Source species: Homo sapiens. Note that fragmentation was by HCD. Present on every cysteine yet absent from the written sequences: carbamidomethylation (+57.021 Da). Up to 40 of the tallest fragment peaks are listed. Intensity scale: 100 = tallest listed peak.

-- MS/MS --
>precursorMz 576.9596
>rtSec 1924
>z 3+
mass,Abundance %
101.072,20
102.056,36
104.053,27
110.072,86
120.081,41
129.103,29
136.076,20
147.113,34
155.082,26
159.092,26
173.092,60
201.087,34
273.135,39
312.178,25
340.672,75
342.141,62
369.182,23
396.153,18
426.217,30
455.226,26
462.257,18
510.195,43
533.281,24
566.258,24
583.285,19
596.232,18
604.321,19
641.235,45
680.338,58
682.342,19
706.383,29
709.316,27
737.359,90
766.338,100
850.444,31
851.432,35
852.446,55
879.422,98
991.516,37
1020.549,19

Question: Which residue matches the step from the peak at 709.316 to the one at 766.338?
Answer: Here the gap is 57.022, a match for glycine (G) with its residue mass of 57.021.

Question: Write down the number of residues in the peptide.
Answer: 16 residues.

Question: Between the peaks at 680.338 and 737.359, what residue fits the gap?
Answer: Difference 57.021, in line with glycine (G) (residue mass 57.021).

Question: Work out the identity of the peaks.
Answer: 342.14 -> y3 +HAD | 455.23 -> y4 +L | 583.29 -> y5 +Q | 680.34 -> y6 +P | 340.67 -> y6++ | 737.36 -> y7 +G | 369.18 -> y7++ | 850.44 -> y8 +L | 1020.55 -> y10 +GI | 201.09 -> b2 +AE | 596.23 -> b5 +EEH | 709.32 -> b6 +L | 766.34 -> b7 +G | 879.42 -> b8 +I | 566.26 -> y5-NH3 | 173.09 -> a2 | 851.43 -> a8 | 155.08 -> GP internal | 396.15 -> EEH internal | 101.07 -> imm. Q | 102.06 -> imm. E | 110.07 -> imm. H

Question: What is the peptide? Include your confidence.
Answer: AEEEHLGILGPQLHAD
Confidence: 99%

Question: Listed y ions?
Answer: y3, y4, y5, y6, y7, y8 and y10.